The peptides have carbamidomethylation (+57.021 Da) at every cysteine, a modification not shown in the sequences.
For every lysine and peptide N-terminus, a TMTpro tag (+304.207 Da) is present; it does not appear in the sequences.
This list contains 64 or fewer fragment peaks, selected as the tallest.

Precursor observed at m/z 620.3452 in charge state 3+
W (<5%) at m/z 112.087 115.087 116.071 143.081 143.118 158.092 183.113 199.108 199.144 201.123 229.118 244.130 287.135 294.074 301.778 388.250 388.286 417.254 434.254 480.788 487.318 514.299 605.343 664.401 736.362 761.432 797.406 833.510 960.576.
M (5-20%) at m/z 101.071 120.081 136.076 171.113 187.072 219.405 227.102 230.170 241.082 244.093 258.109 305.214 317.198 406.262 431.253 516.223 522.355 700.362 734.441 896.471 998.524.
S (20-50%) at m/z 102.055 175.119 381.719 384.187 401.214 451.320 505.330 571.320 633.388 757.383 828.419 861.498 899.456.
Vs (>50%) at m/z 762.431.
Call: TVQEVVAAGEGIPER
Certainty: 0.50
Alternative assignments: TVQEVVAAGEGLPER, probability 0.50
The sequence fits with Ile and with Leu.
Measured neutral mass: 1858.014 Da
What each peak is (best match): 175.119 (y1+), 401.214 (y3+), 514.299 (y4+), 571.320 (y5+), 700.362 (y6+), 757.383 (y7+), 828.419 (y8+), 899.456 (y9+), 998.524 (y10+), 406.262 (b1+), 505.330 (b2+), 633.388 (b3+), 762.431 (b4+), 861.498 (b5+), 960.576 (b6+), 158.092 (y1-NH3+), 287.135 (y2-NH3+), 384.187 (y3-NH3+), 487.318 (b2-H2O+), 734.441 (a4+), 115.087 (int. AA-CO), 143.081 (int. AA), 143.118 (int. VA-CO), 171.113 (int. VA), 187.072 (int. GE), 199.108 (int. PE-CO), 199.144 (int. VV), 201.123 (int. EV-CO), 227.102 (int. PE), 229.118 (int. EV), 244.093 (int. GEG), 258.109 (int. QE), 101.071 (imm Q), 102.055 (imm E), 112.087 (imm R-NH3), 305.214 (tag ion)

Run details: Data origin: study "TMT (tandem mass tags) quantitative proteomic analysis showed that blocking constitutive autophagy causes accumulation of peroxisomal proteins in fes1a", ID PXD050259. The sample material stems from Arabidopsis thaliana. Experimental condition: material: seedlings; medium: MS solid medium. Proteolytic enzyme: trypsin. Tandem mass spectra were obtained on Q Exactive HF by means of HCD fragmentation.